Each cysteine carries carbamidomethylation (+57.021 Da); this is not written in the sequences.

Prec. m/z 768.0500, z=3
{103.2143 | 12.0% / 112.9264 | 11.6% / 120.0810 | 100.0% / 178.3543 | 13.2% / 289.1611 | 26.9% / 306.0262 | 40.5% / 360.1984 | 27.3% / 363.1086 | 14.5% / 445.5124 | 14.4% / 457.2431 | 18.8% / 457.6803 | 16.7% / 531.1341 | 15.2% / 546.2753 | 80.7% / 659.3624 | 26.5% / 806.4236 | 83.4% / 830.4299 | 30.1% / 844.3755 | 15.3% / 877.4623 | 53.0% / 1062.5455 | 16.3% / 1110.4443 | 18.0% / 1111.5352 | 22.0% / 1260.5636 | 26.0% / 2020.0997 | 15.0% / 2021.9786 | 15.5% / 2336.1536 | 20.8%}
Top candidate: DRLSASSLTMESFAFLWAGGR
How sure: 0.90
Mods: none
Chemical formula: C102H156N28O31S
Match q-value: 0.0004
Protein: Heterogeneous nuclear ribonucleoprotein U (HNRNPU, Q00839)
Peak labels:
m/z 120.0810: F immonium
m/z 289.1611: y3
m/z 360.1984: y4
m/z 457.2431: b9-H2O^2
m/z 546.2753: y5
m/z 659.3624: y6
m/z 806.4236: y7
m/z 830.4299: b8
m/z 877.4623: y8

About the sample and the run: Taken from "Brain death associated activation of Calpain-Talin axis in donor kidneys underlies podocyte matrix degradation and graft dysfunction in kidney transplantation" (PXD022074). The sample was sourced from Homo sapiens. Conditions of this sample: run type: fraction series; material: kidney cortex biopsy, pooled; fraction: gel slice 07. The sample was digested using trypsin. Data were collected on Q Exactive HF.